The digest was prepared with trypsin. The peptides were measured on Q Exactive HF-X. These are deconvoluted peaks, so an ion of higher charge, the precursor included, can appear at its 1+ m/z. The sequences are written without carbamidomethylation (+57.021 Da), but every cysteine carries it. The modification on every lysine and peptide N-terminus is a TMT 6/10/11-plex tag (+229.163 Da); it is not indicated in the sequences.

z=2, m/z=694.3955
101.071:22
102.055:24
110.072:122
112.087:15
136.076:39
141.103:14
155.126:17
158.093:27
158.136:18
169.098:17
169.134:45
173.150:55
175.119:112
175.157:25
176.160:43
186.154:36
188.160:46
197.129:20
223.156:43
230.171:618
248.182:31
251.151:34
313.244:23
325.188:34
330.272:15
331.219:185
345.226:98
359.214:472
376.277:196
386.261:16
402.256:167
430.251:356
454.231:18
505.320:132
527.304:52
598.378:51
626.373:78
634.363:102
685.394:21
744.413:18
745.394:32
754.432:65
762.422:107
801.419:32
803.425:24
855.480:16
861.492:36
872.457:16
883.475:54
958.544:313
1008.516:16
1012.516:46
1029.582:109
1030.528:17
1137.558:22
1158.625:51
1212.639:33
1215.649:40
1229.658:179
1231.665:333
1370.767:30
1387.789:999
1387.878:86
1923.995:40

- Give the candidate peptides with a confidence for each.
  EAPVQEEK (prob. 99%)

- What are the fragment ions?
  101.071 is immonium Q | 102.055 is immonium E | 141.103 is internal AP-CO | 169.098 is internal AP | 169.134 is internal PV-CO | 197.129 is internal PV | 230.171 is intact tag | 325.188 is internal PVQ | 331.219 is a1 | 359.214 is b1 | 376.277 is y1 | 402.256 is a2 | 430.251 is b2 | 454.231 is internal PVQE | 505.320 is y2 | 527.304 is b3 | 598.378 is a4 | 626.373 is b4 | 634.363 is y3 | 685.394 is p-H2O++ | 744.413 is y4-H2O | 745.394 is y4-NH3 | 754.432 is b5 | 762.422 is y4 | 855.480 is a6 | 861.492 is y5 | 883.475 is b6 | 958.544 is y6 | 1012.516 is b7 | 1029.582 is y7 | 1387.789 is p

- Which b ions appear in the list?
  b1, b2, b3, b4, b5, b6 and b7.

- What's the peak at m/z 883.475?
  Ion b6 is the peak at m/z 883.475: the first 6 residues (EAPVQE), charge 1+.

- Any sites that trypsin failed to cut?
  None.